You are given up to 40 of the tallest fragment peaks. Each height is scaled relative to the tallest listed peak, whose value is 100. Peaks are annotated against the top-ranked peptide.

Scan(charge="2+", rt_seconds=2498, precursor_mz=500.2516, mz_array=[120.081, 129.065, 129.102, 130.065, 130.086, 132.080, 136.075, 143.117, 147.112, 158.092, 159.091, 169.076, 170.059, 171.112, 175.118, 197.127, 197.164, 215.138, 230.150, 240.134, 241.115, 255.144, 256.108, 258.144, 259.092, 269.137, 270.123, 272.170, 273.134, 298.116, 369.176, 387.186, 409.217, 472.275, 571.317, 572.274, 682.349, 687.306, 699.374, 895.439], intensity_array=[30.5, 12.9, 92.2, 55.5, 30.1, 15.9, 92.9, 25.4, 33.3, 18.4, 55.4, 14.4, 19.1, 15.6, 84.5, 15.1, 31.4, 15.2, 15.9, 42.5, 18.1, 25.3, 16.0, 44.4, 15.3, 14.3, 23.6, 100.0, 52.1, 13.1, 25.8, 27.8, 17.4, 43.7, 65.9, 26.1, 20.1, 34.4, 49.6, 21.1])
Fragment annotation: 158.092 is y_1-NH3 | 159.091 is imm. W | 175.118 is y_1 | 255.144 is y_2-NH3 | 272.170 is y_2 | 273.134 is a_2 | 571.317 is y_5 | 682.349 is y_6-NH3 | 699.374 is y_6
Candidate: NWQGLEPR
How sure: confident, 98%
Modifications: none | Chemical formula: C44H66N14O13 | Precursor mass error: -4.7 ppm | Intensity explained: 34% | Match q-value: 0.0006 | Species: Mus musculus | Precursor neutral mass: 998.489 Da

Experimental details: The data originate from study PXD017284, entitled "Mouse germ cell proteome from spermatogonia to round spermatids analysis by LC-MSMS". The sample was obtained from Mus musculus. Conditions of this sample: material: male germ cells; fraction: fraction 2. Cleavage enzyme: trypsin. MS/MS on Q Exactive HF, fragmentation by HCD.